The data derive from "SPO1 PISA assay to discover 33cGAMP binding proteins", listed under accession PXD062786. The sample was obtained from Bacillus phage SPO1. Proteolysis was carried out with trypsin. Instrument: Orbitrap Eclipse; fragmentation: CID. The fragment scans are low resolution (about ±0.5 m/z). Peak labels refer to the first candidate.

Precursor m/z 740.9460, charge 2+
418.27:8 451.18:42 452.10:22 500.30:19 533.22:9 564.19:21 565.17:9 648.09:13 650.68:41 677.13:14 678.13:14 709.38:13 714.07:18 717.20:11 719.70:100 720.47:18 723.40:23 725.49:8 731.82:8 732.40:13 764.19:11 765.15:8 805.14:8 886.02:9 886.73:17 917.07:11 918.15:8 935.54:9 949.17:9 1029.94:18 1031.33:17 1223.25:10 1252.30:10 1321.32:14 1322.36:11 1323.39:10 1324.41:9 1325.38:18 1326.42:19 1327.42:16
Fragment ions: 418.27 [b1]; 451.18 [y1]; 533.22 [b2]; 677.13 [y3]; 717.20 [b4]; 731.82 [prec-H2O++]; 764.19 [y4]
First choice: [+304.2071]-IDAISPEK[+304.2071]
Probability: 90%
Mods: a TMTpro tag on the N-terminus and a TMTpro tag on K8
Elemental formula: C54[13C]14H115N11[15N]4O20
Monoisotopic mass: 1479.8794 Da
Cleavages seen: 5 of 7
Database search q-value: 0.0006
Measured neutral mass: 1479.877 Da